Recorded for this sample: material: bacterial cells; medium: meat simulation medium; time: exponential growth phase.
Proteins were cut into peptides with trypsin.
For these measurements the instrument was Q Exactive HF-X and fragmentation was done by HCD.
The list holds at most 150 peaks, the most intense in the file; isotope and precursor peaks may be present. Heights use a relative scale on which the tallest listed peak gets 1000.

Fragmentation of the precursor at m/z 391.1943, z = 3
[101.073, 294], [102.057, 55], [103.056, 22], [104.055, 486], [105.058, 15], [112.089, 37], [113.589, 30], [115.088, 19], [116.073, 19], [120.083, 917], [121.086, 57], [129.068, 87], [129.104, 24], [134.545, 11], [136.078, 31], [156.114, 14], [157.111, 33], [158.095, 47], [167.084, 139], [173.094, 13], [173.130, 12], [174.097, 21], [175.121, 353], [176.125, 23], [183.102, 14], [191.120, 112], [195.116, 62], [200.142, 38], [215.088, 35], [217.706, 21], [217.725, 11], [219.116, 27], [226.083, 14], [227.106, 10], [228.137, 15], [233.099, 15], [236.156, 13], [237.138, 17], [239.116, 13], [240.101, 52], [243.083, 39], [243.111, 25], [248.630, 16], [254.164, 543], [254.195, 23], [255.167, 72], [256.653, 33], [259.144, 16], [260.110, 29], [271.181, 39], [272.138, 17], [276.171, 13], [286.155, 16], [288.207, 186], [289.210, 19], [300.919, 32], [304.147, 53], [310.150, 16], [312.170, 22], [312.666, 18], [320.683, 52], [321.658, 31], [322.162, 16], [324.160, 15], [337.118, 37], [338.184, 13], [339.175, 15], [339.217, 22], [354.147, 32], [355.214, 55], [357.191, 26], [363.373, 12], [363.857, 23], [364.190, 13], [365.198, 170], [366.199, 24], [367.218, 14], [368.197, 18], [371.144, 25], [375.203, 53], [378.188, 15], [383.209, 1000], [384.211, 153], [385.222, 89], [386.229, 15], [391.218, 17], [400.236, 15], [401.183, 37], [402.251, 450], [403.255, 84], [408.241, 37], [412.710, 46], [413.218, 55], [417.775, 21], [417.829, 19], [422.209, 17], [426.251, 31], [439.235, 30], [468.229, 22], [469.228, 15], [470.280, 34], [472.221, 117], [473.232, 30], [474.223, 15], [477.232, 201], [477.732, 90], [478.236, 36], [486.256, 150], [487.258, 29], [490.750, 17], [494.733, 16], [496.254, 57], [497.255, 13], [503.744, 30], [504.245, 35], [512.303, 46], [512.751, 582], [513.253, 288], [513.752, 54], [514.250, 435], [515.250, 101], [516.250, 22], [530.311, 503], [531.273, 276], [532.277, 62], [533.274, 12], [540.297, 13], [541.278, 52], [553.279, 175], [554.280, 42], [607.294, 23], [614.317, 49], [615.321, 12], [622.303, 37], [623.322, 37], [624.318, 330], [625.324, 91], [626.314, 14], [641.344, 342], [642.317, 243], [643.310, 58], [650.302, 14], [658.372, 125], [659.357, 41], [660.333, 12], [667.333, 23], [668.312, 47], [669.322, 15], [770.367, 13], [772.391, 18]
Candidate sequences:
#1 FAERN[Deamidated]GGYTR, probability 0.99
Modifications: deamidation on N5
Calculated monoisotopic mass: 1170.5418 Da
Explained intensity: 31%
Bonds covered: 9 of 9
Source protein: Large ribosomal subunit protein bL17 (rplQ, A0AB35FZM9)
Protein positions: 97-106
Order taken from the database: none
Annotated peaks: immonium E = 102.057, immonium R-NH3 = 112.089, immonium F = 120.083, immonium F iso1 = 121.086, immonium Y = 136.078, y1-H2O+ = 157.111, y1-NH3+ = 158.095, y1+ = 175.121, y1+ iso1 = 176.125, a2+ = 191.120, b2+ = 219.116, y4++ = 248.630, y2-NH3+ = 259.144, y2+ = 276.171, b5++ = 310.150, int AER = 357.191, int ERN[Deamidated] = 401.183, y7++ = 412.710, y3-NH3+ = 422.209, y3+ = 439.235, y8-H2O++ = 468.229, int AERN[Deamidated] = 472.221, y8++ = 477.232, y8++ iso1 = 477.732, y8++ iso2 = 478.236, b4-H2O+ = 486.256, b4-H2O+ iso1 = 487.258, y4+ = 496.254, y4+ iso1 = 497.255, y9-H2O++ = 503.744, y9-NH3++ = 504.245, y9++ = 512.751, y9++ iso1 = 513.253, y9++ iso2 = 513.752, y5+ = 553.279, y5+ iso1 = 554.280, y6-H2O+ = 650.302, y6+ = 668.312